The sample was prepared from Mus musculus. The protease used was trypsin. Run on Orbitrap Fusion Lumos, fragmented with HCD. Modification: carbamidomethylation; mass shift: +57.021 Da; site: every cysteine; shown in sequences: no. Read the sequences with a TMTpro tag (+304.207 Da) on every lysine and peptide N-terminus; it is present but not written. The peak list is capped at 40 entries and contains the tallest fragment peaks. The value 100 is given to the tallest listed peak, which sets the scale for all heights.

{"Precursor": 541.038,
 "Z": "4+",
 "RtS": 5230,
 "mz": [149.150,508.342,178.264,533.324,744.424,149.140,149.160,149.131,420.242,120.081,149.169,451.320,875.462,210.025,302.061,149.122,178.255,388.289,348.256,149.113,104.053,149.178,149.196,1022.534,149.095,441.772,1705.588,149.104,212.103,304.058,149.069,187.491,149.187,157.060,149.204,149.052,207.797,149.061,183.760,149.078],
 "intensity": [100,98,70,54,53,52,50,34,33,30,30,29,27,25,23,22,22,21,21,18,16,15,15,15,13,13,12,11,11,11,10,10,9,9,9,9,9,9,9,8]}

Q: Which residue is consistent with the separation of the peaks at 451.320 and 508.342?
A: The gap comes to 57.022. The residue that fits is glycine (G), residue mass 57.021.

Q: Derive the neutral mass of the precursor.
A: The value is 2160.123 Da, the product of (m/z − 1.00728) and 4.

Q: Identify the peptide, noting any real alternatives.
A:
1. DIPNMFMDSAGGLGK	99%

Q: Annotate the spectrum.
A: 104.053 imm(M); 120.081 imm(F); 420.242 b(1); 451.320 y(1); 508.342 y(2); 533.324 b(2); 744.424 b(4); 875.462 b(5); 1022.534 b(6)